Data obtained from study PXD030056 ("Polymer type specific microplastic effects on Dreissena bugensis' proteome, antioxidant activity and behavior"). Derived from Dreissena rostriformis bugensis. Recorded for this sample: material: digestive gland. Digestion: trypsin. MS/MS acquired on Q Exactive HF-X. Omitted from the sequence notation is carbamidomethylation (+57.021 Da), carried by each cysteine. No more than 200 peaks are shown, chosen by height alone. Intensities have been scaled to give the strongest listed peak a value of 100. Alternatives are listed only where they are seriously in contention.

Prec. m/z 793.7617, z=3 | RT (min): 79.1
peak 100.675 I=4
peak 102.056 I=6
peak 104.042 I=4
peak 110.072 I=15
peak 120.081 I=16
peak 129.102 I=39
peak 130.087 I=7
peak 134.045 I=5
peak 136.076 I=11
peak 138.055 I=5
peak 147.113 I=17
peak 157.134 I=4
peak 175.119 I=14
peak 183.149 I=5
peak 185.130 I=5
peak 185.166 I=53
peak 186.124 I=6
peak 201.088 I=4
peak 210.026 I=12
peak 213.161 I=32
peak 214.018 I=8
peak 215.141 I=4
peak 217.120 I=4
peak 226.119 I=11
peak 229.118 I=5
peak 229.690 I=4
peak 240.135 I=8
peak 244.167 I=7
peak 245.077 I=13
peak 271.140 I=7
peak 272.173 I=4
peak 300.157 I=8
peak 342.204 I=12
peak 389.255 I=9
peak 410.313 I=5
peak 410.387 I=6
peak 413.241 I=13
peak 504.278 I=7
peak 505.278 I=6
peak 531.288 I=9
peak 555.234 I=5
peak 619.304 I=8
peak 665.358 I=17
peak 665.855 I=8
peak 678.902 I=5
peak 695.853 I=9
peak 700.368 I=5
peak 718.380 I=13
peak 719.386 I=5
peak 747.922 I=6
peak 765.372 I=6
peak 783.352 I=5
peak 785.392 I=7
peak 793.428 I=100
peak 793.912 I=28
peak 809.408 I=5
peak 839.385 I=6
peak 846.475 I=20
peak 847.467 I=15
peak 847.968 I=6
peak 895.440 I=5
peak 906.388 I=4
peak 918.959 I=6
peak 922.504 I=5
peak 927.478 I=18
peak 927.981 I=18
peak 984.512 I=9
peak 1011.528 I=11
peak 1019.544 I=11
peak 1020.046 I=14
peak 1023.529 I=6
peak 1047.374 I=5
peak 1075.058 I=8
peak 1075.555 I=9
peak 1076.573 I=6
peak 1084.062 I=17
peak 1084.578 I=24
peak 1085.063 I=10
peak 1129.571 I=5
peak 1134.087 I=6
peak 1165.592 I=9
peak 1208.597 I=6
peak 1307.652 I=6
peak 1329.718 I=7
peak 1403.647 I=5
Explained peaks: 147.113 = y1 +K, 389.255 = y3 +NK, 504.278 = y4 +D, 619.304 = y5 +D, 718.380 = y6 +V, 846.475 = y7 +K, 678.902 = y12++, 847.467 = y15++ +AEH, 927.478 = y16++ +C, 1019.544 = y18++ +AL, 1084.062 = y19++ +E, 213.161 = b2 +LV, 342.204 = b3 +E, 413.241 = b4 +A, 1307.652 = b12, 129.102 = y1-H2O, 130.087 = y1-NH3, 700.368 = y6-H2O, 918.959 = y16-NH3++, 1075.058 = y19-H2O++, 185.166 = a2, 157.134 = int AL-CO, 185.130 = int AL, 201.088 = int EA, 229.118 = int VE, 300.157 = int VEA, 102.056 = imm(E), 110.072 = imm(H), 719.386 = y6 isotope, 847.968 = y15++ isotope, 927.981 = y16++ isotope, 1020.046 = y18++ isotope, 1075.555 = y19-H2O++ isotope
Candidate: LVEALCAEHGINLIKVDDNKK
Estimated confidence: 99%
Modifications: only the fixed ones
Chemical formula: C103H175N29O33S
Calculated monoisotopic mass: 2378.2628 Da
Explained intensity: 45%
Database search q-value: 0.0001
Protein match: 40S ribosomal protein S12 (DPMN_089879, A0A9D4KXU1)
Residues: 75-95
Order not fixed by the main ion series: L1-V2, A7-H9, G10-N12, N19-K20